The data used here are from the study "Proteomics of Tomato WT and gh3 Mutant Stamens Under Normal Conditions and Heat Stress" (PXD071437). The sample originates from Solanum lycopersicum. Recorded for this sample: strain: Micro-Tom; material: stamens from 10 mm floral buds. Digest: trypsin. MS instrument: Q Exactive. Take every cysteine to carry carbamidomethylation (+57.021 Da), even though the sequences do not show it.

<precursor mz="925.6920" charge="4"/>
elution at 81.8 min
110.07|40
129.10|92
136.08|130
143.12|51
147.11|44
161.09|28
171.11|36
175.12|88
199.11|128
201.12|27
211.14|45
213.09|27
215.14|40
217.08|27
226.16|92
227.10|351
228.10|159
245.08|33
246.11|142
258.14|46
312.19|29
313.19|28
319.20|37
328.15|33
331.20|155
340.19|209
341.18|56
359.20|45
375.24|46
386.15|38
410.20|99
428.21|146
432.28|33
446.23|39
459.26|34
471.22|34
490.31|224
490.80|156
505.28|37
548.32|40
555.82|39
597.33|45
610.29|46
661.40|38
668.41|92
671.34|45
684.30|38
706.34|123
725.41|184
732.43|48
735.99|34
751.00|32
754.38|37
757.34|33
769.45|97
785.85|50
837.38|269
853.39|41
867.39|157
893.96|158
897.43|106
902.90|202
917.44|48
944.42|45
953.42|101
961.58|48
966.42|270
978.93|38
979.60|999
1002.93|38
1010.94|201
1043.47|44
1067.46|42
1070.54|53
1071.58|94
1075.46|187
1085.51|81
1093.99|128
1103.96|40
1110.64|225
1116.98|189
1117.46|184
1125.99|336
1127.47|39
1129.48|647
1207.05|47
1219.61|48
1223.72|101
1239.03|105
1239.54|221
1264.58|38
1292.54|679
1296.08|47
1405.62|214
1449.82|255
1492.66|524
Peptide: KPEEIGAGDQGHM(+15.99)FGYATDETPELMPLTHVLATK
Probability correct: 90%
Modifications: oxidation on M13
Chemical formula: C162H251N41O54S2
Precursor mass error: -5.6 ppm
Matched intensity: 53%
Cleavages seen: 20 of 33
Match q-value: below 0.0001
Protein match: S-adenosylmethionine synthase 3 (SAM3, P43282)
Taxon: Solanum lycopersicum
Fragment annotation: Imm-H at 110.07, y1-H2O at 129.10, Imm-Y at 136.08, int(IG-CO) at 143.12, y1 at 147.11, int(IG) at 171.11, int(TP) at 199.11, int(PL) at 211.14, int(LT) at 215.14, int(TD) at 217.08, b2 at 226.16, int(PE) at 227.10, int(DE) at 245.08, int(PLT) at 312.19, y3 at 319.20, int(ETP) at 328.15, int(PEL) at 340.19, y4 at 432.28, int(PELM) at 471.22, y9++ at 490.31, int(PLTHV) at 548.32, y10++ at 555.82, b5 at 597.33, b12++ at 610.29, int(PLTHVL) at 661.40, y6 at 668.41, y13++ at 725.41, b21+++ at 751.00, b14++ at 757.34, y7 at 769.45, b15++ at 785.85, b16++ at 867.39, b9 at 897.43, b17++ at 902.90, b18-H2O++ at 944.42, b18++ at 953.42, y9-H2O at 961.58, y9 at 979.60, b19++ at 1010.94, b20++ at 1075.46, y10 at 1110.64, b21-H2O++ at 1116.98, b21-NH3++ at 1117.46, b21++ at 1125.99, y11 at 1223.72, b23++ at 1239.03, b23++ 13C at 1239.54, y13 at 1449.82
Further peaks fit a co-eluting peptide: STGISLYYEMTDDSLR (2+), giving y1 at 175.12, b3 at 246.11, b4 at 359.20, y3 at 375.24, b5 at 446.23, y6 at 706.34, y7 at 837.38, y8 at 966.42, y9 at 1129.48, y10 at 1292.54, y12 at 1492.66